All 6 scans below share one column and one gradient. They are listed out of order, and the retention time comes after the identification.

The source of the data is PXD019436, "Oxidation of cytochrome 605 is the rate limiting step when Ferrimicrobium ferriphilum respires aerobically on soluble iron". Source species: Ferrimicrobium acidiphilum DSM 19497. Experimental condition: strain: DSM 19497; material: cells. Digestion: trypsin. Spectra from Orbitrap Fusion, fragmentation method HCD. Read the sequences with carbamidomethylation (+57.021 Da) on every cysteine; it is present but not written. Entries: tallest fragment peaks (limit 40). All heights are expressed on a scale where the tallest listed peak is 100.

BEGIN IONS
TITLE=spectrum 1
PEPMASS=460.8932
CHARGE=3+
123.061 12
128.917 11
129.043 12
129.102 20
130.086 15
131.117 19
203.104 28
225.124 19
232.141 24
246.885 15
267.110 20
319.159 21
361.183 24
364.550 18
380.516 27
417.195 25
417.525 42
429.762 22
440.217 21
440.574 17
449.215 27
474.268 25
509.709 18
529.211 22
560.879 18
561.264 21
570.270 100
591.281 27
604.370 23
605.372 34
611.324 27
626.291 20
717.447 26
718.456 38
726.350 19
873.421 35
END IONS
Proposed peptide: LQHEFDHLEGR - 0.99
Annotation: {"225.12": "b2-NH3", "232.14": "y2", "319.16": "b5-H2O++", "361.18": "y3", "474.27": "y4", "561.26": "y9-H2O++", "570.27": "y9++", "611.32": "y5", "726.35": "y6", "873.42": "y7"}
Recorded at 23.5 min

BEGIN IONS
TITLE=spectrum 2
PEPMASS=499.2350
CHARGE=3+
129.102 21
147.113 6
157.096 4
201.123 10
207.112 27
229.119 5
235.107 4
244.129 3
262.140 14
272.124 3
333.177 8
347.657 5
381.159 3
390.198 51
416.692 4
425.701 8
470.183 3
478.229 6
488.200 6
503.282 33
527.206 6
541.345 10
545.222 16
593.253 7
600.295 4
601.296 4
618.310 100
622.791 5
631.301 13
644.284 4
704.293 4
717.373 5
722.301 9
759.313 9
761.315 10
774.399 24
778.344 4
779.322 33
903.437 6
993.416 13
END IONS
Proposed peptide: SFKDN[+0.9840]EGVDLGADK - 0.99
Annotation: {"129.10": "y1-H2O", "147.11": "y1", "157.10": "internal-GV", "201.12": "internal-DL-CO", "207.11": "a2", "229.12": "internal-DL", "235.11": "b2", "244.13": "y2-H2O", "262.14": "y2", "272.12": "internal-GVD", "333.18": "y3", "381.16": "b7-H2O++", "390.20": "y4", "478.23": "b4", "488.20": "internal-KDN[+0.9840]E", "503.28": "y5", "593.25": "b5", "600.30": "y6-H2O", "618.31": "y6", "622.79": "y12-NH3++", "631.30": "y12++", "704.29": "b6-H2O", "717.37": "y7", "722.30": "b6", "761.32": "b7-H2O", "774.40": "y8", "779.32": "b7", "903.44": "y9", "993.42": "b9"}
Recorded at 27.1 min

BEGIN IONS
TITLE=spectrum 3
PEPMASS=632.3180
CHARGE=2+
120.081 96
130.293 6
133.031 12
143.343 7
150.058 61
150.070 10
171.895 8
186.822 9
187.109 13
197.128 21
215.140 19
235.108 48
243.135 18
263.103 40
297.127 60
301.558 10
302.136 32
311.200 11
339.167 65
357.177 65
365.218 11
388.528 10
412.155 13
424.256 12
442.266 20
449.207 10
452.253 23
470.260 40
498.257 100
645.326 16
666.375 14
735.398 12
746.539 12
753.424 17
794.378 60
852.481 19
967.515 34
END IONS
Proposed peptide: EINLPVSVDFM - 0.99
Annotation: {"120.08": "immonium F", "150.06": "y1", "187.11": "internal-VS", "197.13": "internal-PV", "215.14": "a2", "235.11": "internal-DF-CO", "243.14": "b2", "263.10": "internal-DF", "297.13": "y2", "302.14": "internal-SVD", "339.17": "b3-H2O", "357.18": "b3", "412.16": "y3", "424.26": "internal-NLPV", "442.27": "a4", "449.21": "internal-SVDF", "452.25": "b4-H2O", "470.26": "b4", "498.26": "internal-PVSVD", "645.33": "internal-PVSVDF", "666.38": "b6", "735.40": "b7-H2O", "753.42": "b7", "794.38": "y7", "852.48": "b8", "967.52": "b9"}
Recorded at 47.1 min

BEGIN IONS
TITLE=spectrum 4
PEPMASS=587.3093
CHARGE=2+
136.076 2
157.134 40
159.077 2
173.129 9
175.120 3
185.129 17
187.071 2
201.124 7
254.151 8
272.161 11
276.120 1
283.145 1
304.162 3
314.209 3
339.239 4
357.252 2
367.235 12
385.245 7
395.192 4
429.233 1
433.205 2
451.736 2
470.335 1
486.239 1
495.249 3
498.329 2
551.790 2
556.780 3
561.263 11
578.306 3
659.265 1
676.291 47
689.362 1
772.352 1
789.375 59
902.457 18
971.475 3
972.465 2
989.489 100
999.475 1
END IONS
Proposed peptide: AISLLDQQ[+0.9840]ER - 0.95
Annotation: {"157.13": "a2", "173.13": "internal-IS-CO", "175.12": "y1", "185.13": "b2", "201.12": "internal-IS", "254.15": "b3-H2O", "272.16": "b3", "304.16": "y2", "314.21": "internal-ISL", "357.25": "a4", "367.24": "b4-H2O", "385.25": "b4", "395.19": "y6++", "429.23": "internal-SLLD", "433.21": "y3", "451.74": "y7++", "470.34": "a5", "486.24": "y8-H2O++", "495.25": "y8++", "498.33": "b5", "551.79": "y9++", "561.26": "y4", "578.31": "precursor-H2O++", "659.27": "y5-NH3", "676.29": "y5", "772.35": "y6-NH3", "789.38": "y6", "902.46": "y7", "971.48": "y8-H2O", "972.47": "y8-NH3", "989.49": "y8"}
Recorded at 29.0 min

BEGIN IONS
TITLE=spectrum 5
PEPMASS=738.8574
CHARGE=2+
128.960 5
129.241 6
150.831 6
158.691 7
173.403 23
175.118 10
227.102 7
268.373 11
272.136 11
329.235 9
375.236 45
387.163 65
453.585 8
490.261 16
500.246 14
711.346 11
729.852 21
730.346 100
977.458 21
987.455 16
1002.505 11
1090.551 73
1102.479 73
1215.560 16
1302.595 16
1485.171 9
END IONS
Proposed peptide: RDDLPNFQ[+0.9840]DISR - 0.98
Annotation: {"175.12": "y1", "272.14": "b2", "375.24": "y3", "387.16": "b3", "490.26": "y4", "500.25": "b4", "711.35": "b6", "729.85": "precursor-H2O++", "730.35": "precursor-NH3++", "977.46": "y8", "987.46": "b8", "1090.55": "y9", "1102.48": "b9", "1215.56": "b10", "1302.60": "b11"}
Recorded at 30.6 min

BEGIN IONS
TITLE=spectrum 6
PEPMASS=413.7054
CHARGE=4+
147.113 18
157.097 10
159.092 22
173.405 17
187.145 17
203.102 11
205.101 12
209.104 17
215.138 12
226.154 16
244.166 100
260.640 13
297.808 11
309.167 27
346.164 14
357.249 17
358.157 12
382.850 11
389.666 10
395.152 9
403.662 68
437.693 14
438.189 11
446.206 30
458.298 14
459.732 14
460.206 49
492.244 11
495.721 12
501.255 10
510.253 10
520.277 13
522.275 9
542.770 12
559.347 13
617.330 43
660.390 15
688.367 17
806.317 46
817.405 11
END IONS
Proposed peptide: LTMWTTTQ[+0.9840]APHAHR - 0.98
Annotation: {"159.09": "immonium W", "187.15": "a2", "215.14": "b2", "260.64": "y4++", "309.17": "y5++", "346.16": "internal-HAH", "459.73": "y8++", "501.26": "y9-H2O++", "510.25": "y9++", "520.28": "y4", "617.33": "y5", "688.37": "y6", "817.41": "y7"}
Recorded at 23.4 min